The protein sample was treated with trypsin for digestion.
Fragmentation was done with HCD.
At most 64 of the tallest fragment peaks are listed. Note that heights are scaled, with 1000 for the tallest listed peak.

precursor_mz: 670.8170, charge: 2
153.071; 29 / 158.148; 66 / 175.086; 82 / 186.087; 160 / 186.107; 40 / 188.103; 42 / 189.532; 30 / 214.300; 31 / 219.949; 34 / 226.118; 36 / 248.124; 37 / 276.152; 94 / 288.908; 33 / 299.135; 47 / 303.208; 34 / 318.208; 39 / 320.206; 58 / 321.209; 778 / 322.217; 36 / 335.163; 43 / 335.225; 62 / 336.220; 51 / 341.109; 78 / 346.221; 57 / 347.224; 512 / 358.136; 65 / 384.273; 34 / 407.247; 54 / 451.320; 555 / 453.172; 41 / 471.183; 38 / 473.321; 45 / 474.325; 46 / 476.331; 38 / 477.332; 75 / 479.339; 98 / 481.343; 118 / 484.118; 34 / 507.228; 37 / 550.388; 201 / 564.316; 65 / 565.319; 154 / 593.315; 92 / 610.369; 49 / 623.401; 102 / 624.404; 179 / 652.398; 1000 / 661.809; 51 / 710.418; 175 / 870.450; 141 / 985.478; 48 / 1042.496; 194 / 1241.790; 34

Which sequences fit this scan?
{"[+42.0106]-AGQGDC[+57.0215]C[+57.0215]VK[+304.2071]": "secure, 99%"}

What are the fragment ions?
451.32 = y1; 550.39 = y2; 1042.50 = y6; 710.42 = y3; 870.45 = y4; 358.14 = internal-GQGD; 661.81 = precursor-H2O 2+; 985.48 = y5; 299.14 = b3; 453.17 = b5-H2O; 471.18 = b5

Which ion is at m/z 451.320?
The ion y1 accounts for m/z 451.320: the last residue (K), charge 1+.

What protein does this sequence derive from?
Kinesin-like protein KIF21B (Kif21b, Q9QXL1), residues 2 to 10.